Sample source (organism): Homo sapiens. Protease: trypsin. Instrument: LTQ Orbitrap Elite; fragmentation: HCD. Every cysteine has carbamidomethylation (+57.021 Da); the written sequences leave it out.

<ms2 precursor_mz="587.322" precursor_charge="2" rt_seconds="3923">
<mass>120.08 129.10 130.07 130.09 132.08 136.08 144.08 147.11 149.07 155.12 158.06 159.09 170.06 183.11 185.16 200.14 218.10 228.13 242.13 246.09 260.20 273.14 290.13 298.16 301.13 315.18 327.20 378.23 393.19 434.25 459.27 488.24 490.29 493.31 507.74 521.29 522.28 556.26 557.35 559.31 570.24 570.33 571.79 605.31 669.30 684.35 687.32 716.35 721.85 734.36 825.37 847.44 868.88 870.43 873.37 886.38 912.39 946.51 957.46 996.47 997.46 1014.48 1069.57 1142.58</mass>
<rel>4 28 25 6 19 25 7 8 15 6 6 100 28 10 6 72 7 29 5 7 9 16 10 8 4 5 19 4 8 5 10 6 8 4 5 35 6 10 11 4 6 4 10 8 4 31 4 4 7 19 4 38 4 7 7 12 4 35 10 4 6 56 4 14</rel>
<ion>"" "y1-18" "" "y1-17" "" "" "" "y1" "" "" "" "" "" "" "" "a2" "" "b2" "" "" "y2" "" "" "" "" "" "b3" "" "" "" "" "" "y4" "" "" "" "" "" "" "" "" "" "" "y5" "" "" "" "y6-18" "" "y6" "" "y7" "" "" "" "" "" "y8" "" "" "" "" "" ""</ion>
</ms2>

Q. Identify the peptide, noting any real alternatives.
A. NLVIEDTELK 99%

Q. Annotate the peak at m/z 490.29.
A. m/z 490.29, ion y4, the last 4 residues (TELK), charge 1+.

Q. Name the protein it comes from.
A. Adenylyl cyclase-associated protein 1 (CAP1, Q01518), residues 339 to 348.

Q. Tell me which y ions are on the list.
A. y1, y2, y4, y5, y6, y7 and y8.

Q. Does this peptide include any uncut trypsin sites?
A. It has none.